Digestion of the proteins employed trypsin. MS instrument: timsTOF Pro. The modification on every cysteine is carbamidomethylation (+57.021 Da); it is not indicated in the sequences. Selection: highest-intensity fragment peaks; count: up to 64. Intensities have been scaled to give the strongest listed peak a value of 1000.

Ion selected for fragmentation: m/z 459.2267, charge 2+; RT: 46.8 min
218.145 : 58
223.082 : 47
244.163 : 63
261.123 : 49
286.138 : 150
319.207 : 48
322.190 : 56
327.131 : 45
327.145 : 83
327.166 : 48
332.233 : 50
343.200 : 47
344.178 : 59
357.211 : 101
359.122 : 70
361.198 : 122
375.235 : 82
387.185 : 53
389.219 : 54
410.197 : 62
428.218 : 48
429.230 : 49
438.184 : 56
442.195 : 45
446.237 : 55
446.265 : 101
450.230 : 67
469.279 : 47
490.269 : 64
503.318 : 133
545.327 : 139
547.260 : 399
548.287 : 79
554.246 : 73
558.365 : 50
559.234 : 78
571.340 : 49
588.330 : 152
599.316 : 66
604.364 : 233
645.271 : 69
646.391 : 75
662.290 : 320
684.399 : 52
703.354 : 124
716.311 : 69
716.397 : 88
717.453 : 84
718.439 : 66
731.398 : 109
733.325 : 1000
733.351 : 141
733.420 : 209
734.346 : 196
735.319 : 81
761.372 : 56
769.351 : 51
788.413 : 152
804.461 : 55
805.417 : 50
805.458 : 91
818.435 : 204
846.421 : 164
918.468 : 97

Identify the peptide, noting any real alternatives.
ALADGEWR (confidence 99%)

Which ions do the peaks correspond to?
361.198 y2+; 547.260 y4+; 662.290 y5+; 733.325 y6+; 846.421 y7+; 428.218 b5+; 344.178 y2-NH3+; 645.271 y5-NH3+; 716.311 y6-NH3+; 410.197 b5-H2O+; 450.230 prec-H2O++

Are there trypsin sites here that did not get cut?
No.

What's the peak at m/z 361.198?
m/z 361.198 is identified as y2+, representing the last 2 residues (WR), charge 1+.